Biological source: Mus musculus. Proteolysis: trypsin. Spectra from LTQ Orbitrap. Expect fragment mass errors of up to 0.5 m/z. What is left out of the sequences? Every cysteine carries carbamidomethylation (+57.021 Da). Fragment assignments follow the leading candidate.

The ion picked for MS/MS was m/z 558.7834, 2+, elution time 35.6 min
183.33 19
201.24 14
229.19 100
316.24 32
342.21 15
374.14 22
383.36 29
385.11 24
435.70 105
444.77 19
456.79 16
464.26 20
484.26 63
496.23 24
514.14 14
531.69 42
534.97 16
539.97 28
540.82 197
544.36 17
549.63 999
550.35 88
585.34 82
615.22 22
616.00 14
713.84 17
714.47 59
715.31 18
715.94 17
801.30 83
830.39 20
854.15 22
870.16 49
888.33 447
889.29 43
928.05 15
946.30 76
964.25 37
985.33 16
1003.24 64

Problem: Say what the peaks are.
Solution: b2 at 229.19, b3 at 316.24, y3 at 383.36, b4-18 at 385.11, y8-18^2 at 435.70, y4 at 484.26, prec-18^2 at 549.63, y5 at 585.34, b6-18 at 615.22, y6 at 714.47, y6 13C at 715.31, y7 at 801.30, y8 at 888.33, y8 13C at 889.29, b9-18 at 946.30, b9 at 964.25

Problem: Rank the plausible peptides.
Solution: LDSSETTMVK(+6)
Probability correct: 0.99

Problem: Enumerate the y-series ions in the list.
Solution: y3, y4, y5, y6, y7 and y8.

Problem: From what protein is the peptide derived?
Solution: SUMO-activating enzyme subunit 1 (Sae1, Q9R1T2), residues 203 to 212.

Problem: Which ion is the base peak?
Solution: m/z 549.63 is identified as prec-18^2, representing the whole peptide after loss of water.

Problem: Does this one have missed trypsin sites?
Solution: None were missed.